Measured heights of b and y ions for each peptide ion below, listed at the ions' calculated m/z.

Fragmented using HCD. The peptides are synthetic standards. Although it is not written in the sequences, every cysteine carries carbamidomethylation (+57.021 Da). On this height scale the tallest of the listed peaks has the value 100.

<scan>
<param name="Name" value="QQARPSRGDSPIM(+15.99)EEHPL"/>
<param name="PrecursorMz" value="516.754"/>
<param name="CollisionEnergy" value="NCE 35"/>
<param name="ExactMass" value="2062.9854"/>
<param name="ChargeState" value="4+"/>
<Mz>229.155 257.124 361.848 366.214 386.171 394.199 441.239 491.239 495.256 498.752 534.755 542.268 590.794 624.299 647.337 771.334</Mz>
<rel>48.4 2.5 2.9 10.1 2.1 2.1 3.3 6.9 3.5 47.9 11.6 100.0 8.3 14.3 19.2 22.1</rel>
<ann>"y2+" "b2+" "b10+++" "y3+" "y6++" "b11+++" "b8++" "y8++" "y4+" "b9++" "y9++" "b10++" "b11++" "y5+" "b12++" "y6+"</ann>
</scan>

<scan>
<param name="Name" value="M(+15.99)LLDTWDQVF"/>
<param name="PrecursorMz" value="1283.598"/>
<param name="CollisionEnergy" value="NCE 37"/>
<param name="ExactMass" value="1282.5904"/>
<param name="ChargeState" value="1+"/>
<Mz>166.086 261.127 265.155 374.211 489.238 590.285</Mz>
<rel>12.4 100.0 9.0 99.1 21.9 8.9</rel>
<ann>"y1+" "b2+" "y2+" "b3+" "b4+" "b5+"</ann>
</scan>

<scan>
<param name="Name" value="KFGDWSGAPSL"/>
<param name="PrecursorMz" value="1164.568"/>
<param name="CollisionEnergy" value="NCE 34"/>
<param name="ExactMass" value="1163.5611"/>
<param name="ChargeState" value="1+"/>
<Mz>219.134 276.171 316.187 333.192 387.224 444.245 448.219 531.277 634.298 717.357 721.330 778.352 849.389 946.442 1033.474</Mz>
<rel>5.4 3.7 54.4 7.8 4.5 1.0 29.4 2.1 17.1 5.8 21.4 16.5 100.0 4.0 5.0</rel>
<ann>"y2+" "b2+" "y3+" "b3+" "y4+" "y5+" "b4+" "y6+" "b5+" "y7+" "b6+" "b7+" "b8+" "b9+" "b10+"</ann>
</scan>

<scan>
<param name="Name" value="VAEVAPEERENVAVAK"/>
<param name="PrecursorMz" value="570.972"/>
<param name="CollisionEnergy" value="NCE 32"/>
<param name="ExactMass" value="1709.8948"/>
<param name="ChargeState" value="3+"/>
<Mz>147.113 171.113 218.150 300.155 317.218 388.255 399.224 443.759 470.261 487.324 508.280 572.801 601.367 612.796 621.328 656.846 662.331 697.849 706.381 730.409 770.902 806.420 886.510 1015.553 1144.596 1224.585 1241.648 1312.686 1323.654 1394.691 1411.754</Mz>
<rel>20.8 77.3 42.5 49.8 12.8 9.7 5.4 1.3 1.7 1.3 11.2 4.2 1.9 14.1 99.9 96.1 2.3 1.9 71.0 0.6 100.0 72.1 1.5 2.4 1.4 8.0 10.5 2.9 6.8 8.7 0.5</rel>
<ann>"y1+" "b2+" "y2+" "b3+" "y3+" "y4+" "b4+" "y8++" "b5+" "y5+" "y9++" "y10++" "y6+" "b11++" "y11++" "y12++" "b12++" "b13++" "y13++" "y7+" "y14++" "y15++" "y8+" "y9+" "y10+" "b11+" "y11+" "y12+" "b12+" "b13+" "y13+"</ann>
</scan>

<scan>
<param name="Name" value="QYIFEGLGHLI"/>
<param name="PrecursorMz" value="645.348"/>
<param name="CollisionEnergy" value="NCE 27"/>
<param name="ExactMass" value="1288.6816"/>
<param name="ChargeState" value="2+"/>
<Mz>132.102 245.186 292.129 382.245 405.213 439.266 443.245 499.787 523.259 552.282 552.350 579.801 609.372 738.414 885.483 998.567 1045.510 1161.630</Mz>
<rel>2.4 7.2 39.6 8.8 27.4 26.8 13.8 6.7 8.5 3.2 4.8 7.6 76.5 47.6 100.0 61.3 2.0 5.5</rel>
<ann>"y1+" "y2+" "b2+" "y3+" "b3+" "y4+" "y8++" "y9++" "b9++" "b4+" "y5+" "b10++" "y6+" "y7+" "y8+" "y9+" "b9+" "y10+"</ann>
</scan>

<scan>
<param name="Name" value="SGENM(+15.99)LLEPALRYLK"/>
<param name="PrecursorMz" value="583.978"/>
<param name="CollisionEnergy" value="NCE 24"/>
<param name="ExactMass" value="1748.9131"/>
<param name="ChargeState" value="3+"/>
<Mz>145.061 147.113 260.197 274.103 388.146 423.260 430.771 495.293 535.182 551.835 608.377 648.266 664.337 681.894 692.445 738.916 745.869 761.350 763.482 802.411 803.437 831.948 860.535 890.392 989.578 1102.662</Mz>
<rel>20.8 6.4 0.9 21.1 6.3 0.7 70.7 39.9 11.3 63.3 63.7 12.2 1.0 44.5 2.9 100.0 3.4 8.2 2.2 3.1 39.1 17.9 25.2 7.3 5.1 1.1</rel>
<ann>"b2+" "y1+" "y2+" "b3+" "b4+" "y3+" "y7++" "y8++" "b5+" "y9++" "y10++" "b6+" "b12++" "y11++" "y5+" "y12++" "b13++" "b7+" "y6+" "b14++" "y13++" "y14++" "y7+" "b8+" "y8+" "y9+"</ann>
</scan>

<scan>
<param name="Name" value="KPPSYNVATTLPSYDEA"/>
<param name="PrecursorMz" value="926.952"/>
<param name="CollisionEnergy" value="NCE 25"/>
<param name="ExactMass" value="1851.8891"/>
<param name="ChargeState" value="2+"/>
<Mz>219.098 226.155 334.124 497.188 573.303 635.346 681.273 687.346 786.414 794.357 817.907 857.452 882.428 958.499 1059.547 1172.631 1356.716 1519.779</Mz>
<rel>3.4 4.0 3.0 5.3 2.6 2.3 93.0 2.2 5.0 8.6 6.9 9.1 9.6 6.6 12.2 100.0 5.3 4.9</rel>
<ann>"y2+" "b2+" "y3+" "y4+" "b5+" "b12++" "y6+" "b6+" "b7+" "y7+" "b15++" "b8+" "b16++" "b9+" "b10+" "b11+" "b13+" "b14+"</ann>
</scan>

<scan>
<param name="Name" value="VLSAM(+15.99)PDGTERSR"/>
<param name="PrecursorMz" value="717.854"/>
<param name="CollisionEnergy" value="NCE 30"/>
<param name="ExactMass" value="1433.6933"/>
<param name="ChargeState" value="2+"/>
<Mz>175.119 213.160 300.192 353.186 371.229 418.252 459.225 518.264 532.743 568.262 611.778 705.364 730.344 917.444</Mz>
<rel>8.4 16.9 10.8 53.2 6.1 14.6 17.7 13.8 6.4 6.3 23.6 100.0 19.2 26.8</rel>
<ann>"y1+" "b2+" "b3+" "y6++" "b4+" "y3+" "y8++" "b5+" "y9++" "y10++" "y11++" "y6+" "b7+" "y8+"</ann>
</scan>

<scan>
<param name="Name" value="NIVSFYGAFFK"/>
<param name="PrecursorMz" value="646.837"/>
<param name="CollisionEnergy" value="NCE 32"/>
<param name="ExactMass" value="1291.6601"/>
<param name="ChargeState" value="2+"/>
<Mz>147.113 228.134 294.181 327.203 414.235 441.250 512.287 561.303 569.308 732.372 879.440 966.472 1065.540</Mz>
<rel>21.0 100.0 18.8 23.9 5.7 28.2 13.5 2.3 28.8 28.9 31.2 64.4 73.7</rel>
<ann>"y1+" "b2+" "y2+" "b3+" "b4+" "y3+" "y4+" "b5+" "y5+" "y6+" "y7+" "y8+" "y9+"</ann>
</scan>

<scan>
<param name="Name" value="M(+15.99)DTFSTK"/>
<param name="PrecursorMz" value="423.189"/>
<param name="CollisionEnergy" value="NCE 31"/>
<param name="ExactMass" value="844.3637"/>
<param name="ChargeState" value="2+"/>
<Mz>147.113 248.160 263.070 335.193 482.261 583.309 698.336</Mz>
<rel>100.0 53.2 29.1 73.1 44.1 34.7 33.1</rel>
<ann>"y1+" "y2+" "b2+" "y3+" "y4+" "y5+" "y6+"</ann>
</scan>